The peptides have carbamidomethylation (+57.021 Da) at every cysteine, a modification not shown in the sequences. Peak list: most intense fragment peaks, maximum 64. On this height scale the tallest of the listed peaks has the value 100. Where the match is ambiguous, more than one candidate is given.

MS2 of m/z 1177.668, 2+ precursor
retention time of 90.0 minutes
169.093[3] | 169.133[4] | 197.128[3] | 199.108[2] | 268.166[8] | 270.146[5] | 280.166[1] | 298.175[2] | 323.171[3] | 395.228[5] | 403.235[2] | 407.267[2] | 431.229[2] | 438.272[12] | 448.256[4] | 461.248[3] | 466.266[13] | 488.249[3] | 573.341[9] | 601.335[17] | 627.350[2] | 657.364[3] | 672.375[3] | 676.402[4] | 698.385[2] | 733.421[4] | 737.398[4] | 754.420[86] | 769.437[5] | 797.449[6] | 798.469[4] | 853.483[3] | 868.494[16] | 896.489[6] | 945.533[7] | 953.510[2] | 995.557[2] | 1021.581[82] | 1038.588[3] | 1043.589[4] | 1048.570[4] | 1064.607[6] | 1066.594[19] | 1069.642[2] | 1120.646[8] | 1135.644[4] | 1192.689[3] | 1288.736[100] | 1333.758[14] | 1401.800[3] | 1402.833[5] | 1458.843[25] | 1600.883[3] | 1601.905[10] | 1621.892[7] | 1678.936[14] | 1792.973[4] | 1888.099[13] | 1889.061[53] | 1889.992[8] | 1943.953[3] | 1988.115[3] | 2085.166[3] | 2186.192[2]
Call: APTPVPLGYGLPAVPAVPPVGAASR
Reliability: 0.99
Modifications: none | Calculated mass: 2353.3158 Da | Matched intensity: 84% | Backbone bonds with an ion: 15 of 24 | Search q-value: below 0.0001 | Source protein: Uncharacterized protein (SMACR_08461, A0A8S8ZEN4) | Position in protein: 364-388 | Taxon: Sordaria macrospora | Order not shown by the fragments: A1-P2, P6-L7, P12-A13, P15-A16, P19-V20, G21-R25
Matched peaks:
461.248,y5
657.364,y7
754.420,y8
853.483,y9
1021.581,y11
1120.646,y12
1288.736,y14
1401.800,y15
1458.843,y16
1621.892,y17
1678.936,y18
1889.061,y20
1988.115,y21
2085.166,y22
2186.192,y23
270.146,b3
466.266,b5
676.402,b7
733.421,b8
896.489,b9
953.510,b10
1066.594,b11
1333.758,b14
1600.883,b17
737.398,y8-NH3
448.256,b5-H2O
1048.570,b11-H2O
438.272,a5
868.494,a9
169.133,PV-CO internal
197.128,PV internal
199.108,PT internal
268.166,PLG internal
280.166,TPV-H2O internal
298.175,TPV internal
395.228,PTPV internal
407.267,PVPL internal
431.229,PLGY internal
488.249,PLGYG internal
601.335,PLGYGL internal
627.350,PVPLGY internal

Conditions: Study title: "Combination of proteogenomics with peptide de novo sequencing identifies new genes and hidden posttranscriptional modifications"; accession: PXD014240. Sample source (organism): Sordaria macrospora. Experimental condition: strain: R19027 (wild type); genotype: wild type; genome: PRJNA391581; material: mycelium; time: 7 days; medium: BMM liquid medium; method: trypsin digestion, pH 8. Peptides were generated by digestion with trypsin.